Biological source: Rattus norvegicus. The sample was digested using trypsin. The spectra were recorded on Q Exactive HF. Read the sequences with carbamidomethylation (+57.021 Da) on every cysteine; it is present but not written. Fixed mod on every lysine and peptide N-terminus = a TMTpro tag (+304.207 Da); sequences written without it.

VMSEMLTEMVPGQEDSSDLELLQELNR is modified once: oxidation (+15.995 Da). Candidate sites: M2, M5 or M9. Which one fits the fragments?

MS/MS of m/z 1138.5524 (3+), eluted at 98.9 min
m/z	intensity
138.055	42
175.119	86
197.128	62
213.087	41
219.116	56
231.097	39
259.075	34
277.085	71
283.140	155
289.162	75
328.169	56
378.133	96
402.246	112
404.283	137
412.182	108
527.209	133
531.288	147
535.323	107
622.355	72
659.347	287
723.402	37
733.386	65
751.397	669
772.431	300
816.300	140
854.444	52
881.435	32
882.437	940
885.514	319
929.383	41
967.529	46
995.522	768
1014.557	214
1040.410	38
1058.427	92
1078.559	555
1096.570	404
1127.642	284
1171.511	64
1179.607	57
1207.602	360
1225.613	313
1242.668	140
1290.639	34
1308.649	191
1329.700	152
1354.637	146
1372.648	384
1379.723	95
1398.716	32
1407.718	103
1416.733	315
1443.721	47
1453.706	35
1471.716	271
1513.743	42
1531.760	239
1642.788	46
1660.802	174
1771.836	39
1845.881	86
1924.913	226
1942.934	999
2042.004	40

The modification sits at M9, so the peptide is VMSEMLTEM[+15.9949]VPGQEDSSDLELLQELNR. The site that agrees with b5 at 882.437, b6 at 995.522 and b7 at 1096.570 is M9 and not M5. The ion evidence from b4 at 751.397, b5 at 882.437 and b6 at 995.522 matches a modified M9 and not a modification on M2.

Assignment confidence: high
Annotated peaks: 175.119 y1, 289.162 y2, 402.246 y3, 531.288 y4, 659.347 y5, 772.431 y6, 885.514 y7, 1014.557 y8, 1127.642 y9, 1242.668 y10, 1329.700 y11, 1416.733 y12, 1531.760 y13, 1660.802 y14, 1845.881 y16, 1942.934 y17, 2042.004 y18, 404.283 b1, 535.323 b2, 622.355 b3, 751.397 b4, 882.437 b5, 995.522 b6, 1096.570 b7, 1225.613 b8, 1372.648 b9, 1471.716 b10, 1398.716 y12-H2O, 1513.743 y13-H2O, 1642.788 y14-H2O, 1771.836 y15-NH3, 1924.913 y17-H2O, 733.386 b4-H2O, 1078.559 b7-H2O, 1207.602 b8-H2O, 1308.649 b9-CH4SO, 1354.637 b9-H2O, 1407.718 b10-CH4SO, 1453.706 b10-H2O, 723.402 a4, 854.444 a5, 967.529 a6, 1443.721 a10, 197.128 internal VP, 213.087 internal TE-H2O, 231.097 internal TE, 259.075 internal EM[+15.9949]-H2O, 277.085 internal EM[+15.9949], 283.140 internal PGQ, 378.133 internal TEM[+15.9949], 412.182 internal PGQE, 527.209 internal PGQED